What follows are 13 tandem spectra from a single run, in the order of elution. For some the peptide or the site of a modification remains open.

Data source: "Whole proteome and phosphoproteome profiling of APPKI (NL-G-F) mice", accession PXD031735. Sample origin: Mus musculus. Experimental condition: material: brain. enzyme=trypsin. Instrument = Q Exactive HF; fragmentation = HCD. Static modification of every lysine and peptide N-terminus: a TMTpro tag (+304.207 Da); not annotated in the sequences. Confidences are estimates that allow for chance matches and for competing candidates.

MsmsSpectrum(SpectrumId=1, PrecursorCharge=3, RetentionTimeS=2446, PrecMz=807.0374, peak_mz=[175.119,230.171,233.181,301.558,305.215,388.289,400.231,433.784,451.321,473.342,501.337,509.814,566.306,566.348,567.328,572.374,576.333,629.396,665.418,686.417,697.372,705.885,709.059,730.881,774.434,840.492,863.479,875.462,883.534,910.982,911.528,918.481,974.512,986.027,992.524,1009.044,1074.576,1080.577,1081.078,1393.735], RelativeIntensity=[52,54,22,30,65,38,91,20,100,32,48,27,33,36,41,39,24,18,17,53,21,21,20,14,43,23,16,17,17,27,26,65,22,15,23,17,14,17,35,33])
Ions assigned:
- y1+ +K, 451.321
- y2+ +D, 566.348
- y3+ +V, 665.418
- b2++ +KE, 433.784
- y5-H3PO4+, 863.479
- y6-H3PO4+, 992.524
- intact tag, 305.215
Sequences that fit:
- KES[Phospho]T[Phospho]DES[Phospho]EVDK, 90%
Cleavages seen: 4 of 10

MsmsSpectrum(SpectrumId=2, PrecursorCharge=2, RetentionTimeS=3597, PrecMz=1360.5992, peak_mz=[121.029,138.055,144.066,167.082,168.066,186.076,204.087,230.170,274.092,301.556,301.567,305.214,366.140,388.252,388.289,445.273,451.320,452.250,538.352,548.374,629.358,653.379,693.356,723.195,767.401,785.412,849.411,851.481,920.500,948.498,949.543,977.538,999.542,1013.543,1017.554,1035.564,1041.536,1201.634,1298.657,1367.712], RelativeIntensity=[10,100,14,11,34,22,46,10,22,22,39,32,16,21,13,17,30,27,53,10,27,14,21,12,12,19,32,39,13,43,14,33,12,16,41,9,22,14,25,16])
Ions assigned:
- y1+ +K, 451.320
- y2+ +S, 538.352
- y3+ +D, 653.379
- y5+ +PT, 851.481
- b1+ +M[Oxidation], 452.250
- b4+ +GPS, 693.356
- y6-H3PO4+, 920.500
- y7-H3PO4+, 1017.554
- y9-H3PO4+, 1201.634
- b2-CH4SO+, 445.273
- b4-CH4SO+, 629.358
- b6-H3PO4+, 849.411
- intact tag, 305.214
Sequences that fit:
- M[Oxidation]GPSSS[Phospho]PIPS[Phospho]PSPS[Phospho]PTDSK, 50%
- M[Oxidation]GPSSS[Phospho]PIPS[Phospho]PS[Phospho]PSPTDSK, 20%
- M[Oxidation]GPSS[Phospho]SPIPS[Phospho]PSPS[Phospho]PTDSK, 10%
- M[Oxidation]GPSSS[Phospho]PIPSPS[Phospho]PS[Phospho]PTDSK, 5%

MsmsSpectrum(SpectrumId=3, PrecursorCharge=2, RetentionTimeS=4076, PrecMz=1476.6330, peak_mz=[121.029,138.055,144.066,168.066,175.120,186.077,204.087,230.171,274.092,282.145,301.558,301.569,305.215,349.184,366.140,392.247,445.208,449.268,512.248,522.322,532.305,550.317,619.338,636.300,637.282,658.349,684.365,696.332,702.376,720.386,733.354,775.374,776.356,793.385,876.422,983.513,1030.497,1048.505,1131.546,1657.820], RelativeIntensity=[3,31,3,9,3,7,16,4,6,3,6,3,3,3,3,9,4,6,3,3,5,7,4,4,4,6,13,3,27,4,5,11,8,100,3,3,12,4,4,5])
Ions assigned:
- y1+ +R, 175.120
- y3+ +SS, 349.184
- y4+ +Y, 512.248
- y6+ +PS, 696.332
- y7+ +P, 793.385
- b1+ +S, 392.247
- b2+ +G, 449.268
- b3+ +T, 550.317
- y7-H2O+, 775.374
- y7-NH3+, 776.356
- y8-H3PO4+, 876.422
- y10-H3PO4+, 1030.497
- y11-H3PO4+, 1131.546
- y17-H3PO4+, 1657.820
- b3-H2O+, 532.305
- b4-H2O+, 619.338
- b5-H3PO4+, 720.386
- a3+, 522.322
- internal PPS, 282.145
- internal PPSY, 445.208
- intact tag, 305.215
Sequences that fit:
- SGTST[Phospho]PTT[Phospho]PGSTAITPGT[Phospho]PPSYSSR, 40%
- SGTST[Phospho]PTT[Phospho]PGSTAIT[Phospho]PGTPPSYSSR, 30%
- SGTST[Phospho]PT[Phospho]TPGSTAITPGT[Phospho]PPSYSSR, 10%
- SGTST[Phospho]PT[Phospho]TPGSTAIT[Phospho]PGTPPSYSSR, 10%

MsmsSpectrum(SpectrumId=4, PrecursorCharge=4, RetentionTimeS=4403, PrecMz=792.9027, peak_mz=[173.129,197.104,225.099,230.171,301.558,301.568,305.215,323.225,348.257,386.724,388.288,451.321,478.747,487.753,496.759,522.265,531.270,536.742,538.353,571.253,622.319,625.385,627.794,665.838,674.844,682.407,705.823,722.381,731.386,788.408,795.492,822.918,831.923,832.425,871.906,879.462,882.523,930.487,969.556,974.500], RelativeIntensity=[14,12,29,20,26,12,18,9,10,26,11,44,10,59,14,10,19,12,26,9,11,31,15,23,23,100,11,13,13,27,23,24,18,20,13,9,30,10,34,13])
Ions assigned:
- y1+ +K, 451.321
- y2+ +S, 538.353
- y3+ +S, 625.385
- y4+ +G, 682.407
- y5+ +I, 795.492
- y6+ +S, 882.523
- y7+ +S, 969.556
- b6++, 536.742
- b4-H3PO4++, 386.724
- b6-H3PO4+, 974.500
- b6-H3PO4++, 487.753
- b7-H3PO4++, 531.270
- b7-H2O++, 571.253
- b8-H2O++, 627.794
- b10-H3PO4++, 674.844
- b11-H3PO4++, 731.386
- b13-H3PO4++, 831.923
- b13-H2O++, 871.906
- internal SH-CO, 197.104
- internal SH, 225.099
- intact tag, 305.215
- b13-H3PO4++ isotope, 832.425
Sequences that fit:
- RQNS[Phospho]SDSISSLNSITSHSSIGSSK picked at isotope +1, 90%
- RQNSS[Phospho]DSISSLNSITSHSSIGSSK picked at isotope +1, 5%
Cleavages seen: 8 of 23

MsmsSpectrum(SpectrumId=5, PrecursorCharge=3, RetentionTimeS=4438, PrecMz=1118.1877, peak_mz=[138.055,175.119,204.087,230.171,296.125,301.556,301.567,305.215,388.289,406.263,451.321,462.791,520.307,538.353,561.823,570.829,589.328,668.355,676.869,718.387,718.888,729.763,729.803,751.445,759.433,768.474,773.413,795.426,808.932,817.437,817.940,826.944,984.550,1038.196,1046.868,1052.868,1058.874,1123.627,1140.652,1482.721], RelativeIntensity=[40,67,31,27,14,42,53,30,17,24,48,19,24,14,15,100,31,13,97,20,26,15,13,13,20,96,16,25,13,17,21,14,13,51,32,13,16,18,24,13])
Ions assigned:
- y1+ +R, 175.119
- y7+, 768.474
- y8++ +R, 462.791
- y10+ +SE, 1140.652
- y10++, 570.829
- y12++ +PD, 676.869
- b1+ +T, 406.263
- b2+ +N, 520.307
- y7-NH3+, 751.445
- y10-NH3+, 1123.627
- y10-H2O++, 561.823
- y12-NH3++, 668.355
- y13-H3PO4++, 718.387
- y15-H3PO4++, 817.437
- b3-H3PO4+, 589.328
- b5-H3PO4+, 759.433
- intact tag, 305.215
- y13-H3PO4++ isotope, 718.888
- y15-H3PO4++ isotope, 817.940
Sequences that fit:
- TNS[Phospho]GISSASGGSTEPTT[Phospho]PDSERPAQALLR picked at isotope +1, 80%

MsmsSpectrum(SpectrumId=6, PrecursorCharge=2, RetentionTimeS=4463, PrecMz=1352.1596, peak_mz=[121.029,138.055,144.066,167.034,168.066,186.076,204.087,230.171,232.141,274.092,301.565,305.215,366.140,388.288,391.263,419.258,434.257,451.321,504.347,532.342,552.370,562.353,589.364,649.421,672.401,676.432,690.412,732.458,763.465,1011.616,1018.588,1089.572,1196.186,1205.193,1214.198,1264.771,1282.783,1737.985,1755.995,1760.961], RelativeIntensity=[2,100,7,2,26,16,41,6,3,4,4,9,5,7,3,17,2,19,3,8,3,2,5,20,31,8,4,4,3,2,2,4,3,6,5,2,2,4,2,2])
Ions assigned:
- y1+ +K, 451.321
- y2+ +T, 552.370
- y3+ +P, 649.421
- b1+ +N, 419.258
- b2+ +L, 532.342
- b3+ +G, 589.364
- b4+ +T, 690.412
- y4-H3PO4+, 732.458
- y9-H3PO4+, 1282.783
- b4-H2O+, 672.401
- a1+, 391.263
- a2+, 504.347
- intact tag, 305.215
Sequences that fit:
- NLGTPT[Phospho]SST[Phospho]PRPSIT[Phospho]PTK, 20%
- NLGTPTS[Phospho]ST[Phospho]PRPSIT[Phospho]PTK, 15%
- NLGTPTSS[Phospho]T[Phospho]PRPSIT[Phospho]PTK, 10%
- NLGTPT[Phospho]S[Phospho]STPRPSIT[Phospho]PTK, 10%

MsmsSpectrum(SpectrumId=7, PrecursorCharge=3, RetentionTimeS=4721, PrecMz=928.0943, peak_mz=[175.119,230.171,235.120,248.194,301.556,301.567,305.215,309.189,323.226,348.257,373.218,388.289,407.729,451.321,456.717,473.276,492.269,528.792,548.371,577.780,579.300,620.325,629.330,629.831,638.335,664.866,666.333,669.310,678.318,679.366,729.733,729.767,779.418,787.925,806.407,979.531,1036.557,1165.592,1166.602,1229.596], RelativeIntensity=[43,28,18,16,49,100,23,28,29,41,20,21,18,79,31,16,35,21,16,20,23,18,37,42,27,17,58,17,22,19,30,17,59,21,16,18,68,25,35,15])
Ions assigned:
- y1+ +R, 175.119
- y11+, 1229.596
- y4-CH4SO+, 492.269
- y5-CH4SO+, 579.300
- y6-CH4SO+, 666.333
- y7-CH4SO+, 779.418
- y9-CH4SO+, 979.531
- y10-CH4SO+, 1036.557
- y11-CH4SO+, 1165.592
- b3-H3PO4++, 309.189
- b5-H3PO4++, 373.218
- b6-H3PO4++, 456.717
- b8-H3PO4++, 577.780
- b10-H3PO4++, 678.318
- intact tag, 305.215
- y11-CH4SO+ isotope, 1166.602
Sequences that fit:
- RSS[Phospho]AGS[Phospho]LESNVEGSIISSPHM[Oxidation]R picked at isotope +1, 45%
- RS[Phospho]SAGS[Phospho]LESNVEGSIISSPHM[Oxidation]R picked at isotope +1, 40%

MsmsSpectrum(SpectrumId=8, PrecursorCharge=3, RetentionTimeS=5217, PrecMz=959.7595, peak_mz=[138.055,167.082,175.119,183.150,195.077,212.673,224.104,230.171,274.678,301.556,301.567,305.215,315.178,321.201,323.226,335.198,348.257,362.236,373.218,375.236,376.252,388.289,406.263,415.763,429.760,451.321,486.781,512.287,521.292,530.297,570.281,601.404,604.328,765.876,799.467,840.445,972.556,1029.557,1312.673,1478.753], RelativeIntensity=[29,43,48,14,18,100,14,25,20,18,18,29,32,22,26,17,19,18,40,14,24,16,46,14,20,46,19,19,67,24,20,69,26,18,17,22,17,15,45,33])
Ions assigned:
- y1+ +R, 175.119
- y3+ +VT, 375.236
- y5+ +LL, 601.404
- b2++ +SR, 274.678
- y7-CH4SO+, 799.467
- b4-H3PO4++, 373.218
- b5-H3PO4++, 429.760
- b6-H3PO4+, 972.556
- b6-H3PO4++, 486.781
- b7-H3PO4++, 570.281
- intact tag, 305.215
Sequences that fit:
- SRQS[Phospho]LNS[Phospho]PSPGET[Phospho]EM[Oxidation]DLLVTR, 35%
- SRQS[Phospho]LNS[Phospho]PS[Phospho]PGETEM[Oxidation]DLLVTR, 20%
- SRQS[Phospho]LNSPS[Phospho]PGET[Phospho]EM[Oxidation]DLLVTR, 20%

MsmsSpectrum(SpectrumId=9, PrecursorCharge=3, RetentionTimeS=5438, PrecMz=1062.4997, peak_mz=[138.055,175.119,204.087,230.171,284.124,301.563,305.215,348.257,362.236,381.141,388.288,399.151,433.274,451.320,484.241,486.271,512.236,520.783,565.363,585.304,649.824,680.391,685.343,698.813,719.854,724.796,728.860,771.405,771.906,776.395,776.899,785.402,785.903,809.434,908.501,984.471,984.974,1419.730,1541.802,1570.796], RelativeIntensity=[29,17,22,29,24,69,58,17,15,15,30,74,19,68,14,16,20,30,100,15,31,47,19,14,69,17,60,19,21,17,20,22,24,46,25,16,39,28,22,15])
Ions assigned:
- y1+ +K, 451.320
- y2+ +N, 565.363
- y3+ +D, 680.391
- y4+ +E, 809.434
- y5+ +V, 908.501
- y10+, 1419.730
- b1+ +G, 362.236
- b2+ +A, 433.274
- b7-H3PO4++, 486.271
- b10-H3PO4++, 698.813
- internal PGE, 284.124
- internal PGED, 399.151
- internal PGEDI, 512.236
- intact tag, 305.215
Sequences that fit:
- GAAS[Phospho]RQNS[Phospho]EEASLPGEDIVEDNK picked at isotope +1, 80%
- GAAS[Phospho]RQNSEEAS[Phospho]LPGEDIVEDNK picked at isotope +1, 5%

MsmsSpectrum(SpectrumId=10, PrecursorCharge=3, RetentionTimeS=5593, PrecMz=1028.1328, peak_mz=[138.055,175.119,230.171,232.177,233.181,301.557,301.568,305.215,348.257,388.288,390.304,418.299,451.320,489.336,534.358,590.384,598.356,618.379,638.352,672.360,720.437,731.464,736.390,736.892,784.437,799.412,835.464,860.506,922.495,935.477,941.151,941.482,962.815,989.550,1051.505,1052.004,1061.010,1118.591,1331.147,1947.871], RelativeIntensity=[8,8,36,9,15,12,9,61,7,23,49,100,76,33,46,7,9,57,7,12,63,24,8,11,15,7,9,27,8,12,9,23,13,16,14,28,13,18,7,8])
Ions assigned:
- y1+ +K, 451.320
- y2+ +M[Oxidation], 598.356
- y3+ +W, 784.437
- b1+ +I, 418.299
- b2+ +A, 489.336
- b3+ +E, 618.379
- b4+ +L, 731.464
- b5+ +E, 860.506
- b6+ +E, 989.550
- b7+ +E, 1118.591
- y2-CH4SO+, 534.358
- y3-CH4SO+, 720.437
- y4-CH4SO+, 835.464
- b9-H3PO4++, 672.360
- b10-H3PO4++, 736.390
- a1+, 390.304
- a3+, 590.384
- intact tag, 305.215
- b10-H3PO4++ isotope, 736.892
Sequences that fit:
- IAELEEERS[Phospho]QGSTSNS[Phospho]DWM[Oxidation]K picked at isotope +1, 35%
- IAELEEERS[Phospho]QGSTS[Phospho]NSDWM[Oxidation]K picked at isotope +1, 25%
- IAELEEERS[Phospho]QGS[Phospho]TSNSDWM[Oxidation]K picked at isotope +1, 15%
- IAELEEERS[Phospho]QGST[Phospho]SNSDWM[Oxidation]K picked at isotope +1, 15%

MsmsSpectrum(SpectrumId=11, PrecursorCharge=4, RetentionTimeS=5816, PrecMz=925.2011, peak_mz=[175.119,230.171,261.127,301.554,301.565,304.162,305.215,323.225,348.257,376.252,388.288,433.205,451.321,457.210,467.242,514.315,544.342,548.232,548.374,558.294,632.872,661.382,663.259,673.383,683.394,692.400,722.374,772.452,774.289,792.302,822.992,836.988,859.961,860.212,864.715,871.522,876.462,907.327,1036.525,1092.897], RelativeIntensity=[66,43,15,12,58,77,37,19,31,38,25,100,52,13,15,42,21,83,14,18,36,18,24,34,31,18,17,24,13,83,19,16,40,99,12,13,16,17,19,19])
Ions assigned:
- y1+ +R, 175.119
- y2+ +E, 304.162
- y3+ +E, 433.205
- y4+ +D, 548.232
- y5+ +D, 663.259
- y6+ +E, 792.302
- y7+ +D, 907.327
- b1+ +A, 376.252
- y6-H2O+, 774.289
- b3-H3PO4+, 544.342
- b4-H3PO4+, 673.383
- b5-H3PO4+, 772.452
- b6-H3PO4+, 871.522
- b7-H3PO4++, 514.315
- b11-H3PO4++, 692.400
- a1+, 348.257
- internal IM[Oxidation], 261.127
- intact tag, 305.215
Sequences that fit:
- AVS[Phospho]EVVRPASTPPIM[Oxidation]AS[Phospho]AIKDEDDEER picked at isotope +1, 65%
- AVS[Phospho]EVVRPAST[Phospho]PPIM[Oxidation]ASAIKDEDDEER picked at isotope +1, 25%
- AVS[Phospho]EVVRPAS[Phospho]TPPIM[Oxidation]ASAIKDEDDEER picked at isotope +1, 10%

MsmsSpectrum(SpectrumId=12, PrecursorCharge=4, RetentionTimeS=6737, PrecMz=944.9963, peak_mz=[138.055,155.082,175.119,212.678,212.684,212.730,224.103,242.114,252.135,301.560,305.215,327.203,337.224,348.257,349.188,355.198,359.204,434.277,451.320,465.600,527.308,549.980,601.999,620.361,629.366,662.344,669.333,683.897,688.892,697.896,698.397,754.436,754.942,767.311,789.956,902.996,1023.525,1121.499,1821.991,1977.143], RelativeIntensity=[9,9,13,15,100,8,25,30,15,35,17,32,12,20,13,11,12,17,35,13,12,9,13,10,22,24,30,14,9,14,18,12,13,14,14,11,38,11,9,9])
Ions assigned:
- y1+ +R, 175.119
- y3+ +PS, 359.204
- y7+, 767.311
- y11+, 1121.499
- b9++, 629.366
- b10++ +H, 697.896
- b10+++, 465.600
- b11++ +L, 754.436
- b12++ +A, 789.956
- y7-H3PO4+, 669.333
- y11-H3PO4+, 1023.525
- b9-H2O++, 620.361
- b10-H2O++, 688.892
- b15-H2O+, 1821.991
- internal PSG-H2O, 224.103
- internal PSG, 242.114
- internal PPG, 252.135
- internal PPPG, 349.188
- internal GLPS, 355.198
- intact tag, 305.215
- b10++ isotope, 698.397
- b11++ isotope, 754.942
Sequences that fit:
- RLNNLSPASHLASSSPPPGLPSGLPSGLPSGS[Phospho]PSR picked at isotope +1, 50%
- RLNNLSPASHLASSSPPPGLPSGLPSGLPS[Phospho]GSPSR picked at isotope +1, 5%

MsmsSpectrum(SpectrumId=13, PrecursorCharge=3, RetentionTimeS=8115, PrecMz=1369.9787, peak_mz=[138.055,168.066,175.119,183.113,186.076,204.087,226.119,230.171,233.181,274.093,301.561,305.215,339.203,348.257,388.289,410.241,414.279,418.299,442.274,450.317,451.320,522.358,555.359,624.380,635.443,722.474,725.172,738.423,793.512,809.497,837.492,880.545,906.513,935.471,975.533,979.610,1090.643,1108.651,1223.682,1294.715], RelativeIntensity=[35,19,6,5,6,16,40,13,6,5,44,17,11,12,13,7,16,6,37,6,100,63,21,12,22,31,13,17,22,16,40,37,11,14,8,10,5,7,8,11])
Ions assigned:
- y1+ +K, 451.320
- y2+ +A, 522.358
- y3+ +L, 635.443
- y4+ +S, 722.474
- y5+ +A, 793.512
- y6+ +S, 880.545
- y7+ +V, 979.610
- y8+ +E, 1108.651
- y9+ +D, 1223.682
- y10+ +A, 1294.715
- b1+ +H, 442.274
- b2+ +L, 555.359
- b5+ +S[Phospho]NV, 935.471
- y8-H2O+, 1090.643
- b3-H3PO4+, 624.380
- b4-H3PO4+, 738.423
- b5-H3PO4+, 837.492
- a1+, 414.279
- internal PQ, 226.119
- internal PQL, 339.203
- internal PQLA, 410.241
- intact tag, 305.215
Sequences that fit:
- HLS[Phospho]NVSS[Phospho]TGSIDM[Oxidation]VDS[Phospho]PQLATLADEVSASLAK, 15%
- HLS[Phospho]NVSSTGS[Phospho]IDM[Oxidation]VDS[Phospho]PQLATLADEVSASLAK, 15%
- HLS[Phospho]NVSSTGSIDM[Oxidation]VDS[Phospho]PQLAT[Phospho]LADEVSASLAK, 10%
- HLS[Phospho]NVSST[Phospho]GSIDM[Oxidation]VDS[Phospho]PQLATLADEVSASLAK, 10%